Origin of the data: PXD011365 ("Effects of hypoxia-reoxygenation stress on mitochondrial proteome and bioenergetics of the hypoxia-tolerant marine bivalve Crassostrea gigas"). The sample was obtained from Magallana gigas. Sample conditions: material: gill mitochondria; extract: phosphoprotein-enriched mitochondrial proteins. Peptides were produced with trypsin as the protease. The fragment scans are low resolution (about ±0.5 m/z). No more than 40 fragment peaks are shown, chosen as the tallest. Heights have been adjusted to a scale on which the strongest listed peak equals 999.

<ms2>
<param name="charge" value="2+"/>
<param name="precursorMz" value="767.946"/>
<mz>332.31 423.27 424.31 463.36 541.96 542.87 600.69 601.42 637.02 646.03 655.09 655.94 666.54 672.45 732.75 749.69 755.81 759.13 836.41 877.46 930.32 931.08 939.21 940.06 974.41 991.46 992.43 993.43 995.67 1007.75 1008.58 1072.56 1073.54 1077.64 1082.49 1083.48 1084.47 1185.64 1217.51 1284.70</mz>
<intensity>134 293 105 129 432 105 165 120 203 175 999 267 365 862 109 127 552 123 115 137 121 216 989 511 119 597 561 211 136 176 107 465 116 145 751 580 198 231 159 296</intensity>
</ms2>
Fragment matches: y10 1072.56; y11 +L 1185.64; y12 +V 1284.70; b4 463.36; b3-H2O 332.31; b9-H2O 974.41; a8 877.46; p-H2O++ 759.13; y10 isotope 1073.54
Proposed peptide: HLVLPEESSLAVLK
How sure: very likely, 90%
Mods: none
Chemical formula: C70H119N17O21
Bond coverage: 3 of 13
Measured neutral mass: 1533.877 Da
Stretches of unproven order: H1-L2, P5-K14